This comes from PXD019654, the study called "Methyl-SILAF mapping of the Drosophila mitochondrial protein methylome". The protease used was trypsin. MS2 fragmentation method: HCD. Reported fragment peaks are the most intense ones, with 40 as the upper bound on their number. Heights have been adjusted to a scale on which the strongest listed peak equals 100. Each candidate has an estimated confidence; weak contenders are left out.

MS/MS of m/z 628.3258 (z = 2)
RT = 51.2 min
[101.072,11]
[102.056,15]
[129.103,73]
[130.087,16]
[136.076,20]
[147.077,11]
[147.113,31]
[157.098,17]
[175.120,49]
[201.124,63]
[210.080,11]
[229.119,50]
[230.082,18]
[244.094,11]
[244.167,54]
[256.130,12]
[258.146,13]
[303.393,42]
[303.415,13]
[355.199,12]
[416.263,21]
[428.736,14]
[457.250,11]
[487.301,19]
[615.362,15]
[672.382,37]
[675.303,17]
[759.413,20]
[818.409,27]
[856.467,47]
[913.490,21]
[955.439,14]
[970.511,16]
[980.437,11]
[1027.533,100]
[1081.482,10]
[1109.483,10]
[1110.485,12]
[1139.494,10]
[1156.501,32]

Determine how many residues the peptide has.
Its length is 14 residues.

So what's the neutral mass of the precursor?
The calculation (m/z − 1.00728) × 2 returns 1254.637 Da.

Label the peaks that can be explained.
ion	m/z
y1 +R	175.120
y4 +GAI	416.263
y5 +A	487.301
y6 +Q	615.362
y7 +G	672.382
y8 +S	759.413
y9 +P	856.467
y9²⁺	428.736
y10 +G	913.490
y10²⁺	457.250
y11 +G	970.511
y12 +G	1027.533
b2 +VE	229.119
a2	201.124
a3	258.146
internal-EGG	244.094
imm Q	101.072
imm E	102.056

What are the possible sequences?
VEGGGPSGQAGAIR (99%)

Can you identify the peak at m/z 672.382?
Ion y7 is the peak at m/z 672.382: the last 7 residues (GQAGAIR), charge 1+.

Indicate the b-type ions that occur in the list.
b2.

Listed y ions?
y1, y4, y5, y6, y7, y8, y9, y10, y11 and y12.

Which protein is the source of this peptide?
Small ribosomal subunit protein uS9m (mRpS9, Q8SXF0), residues 331 to 344.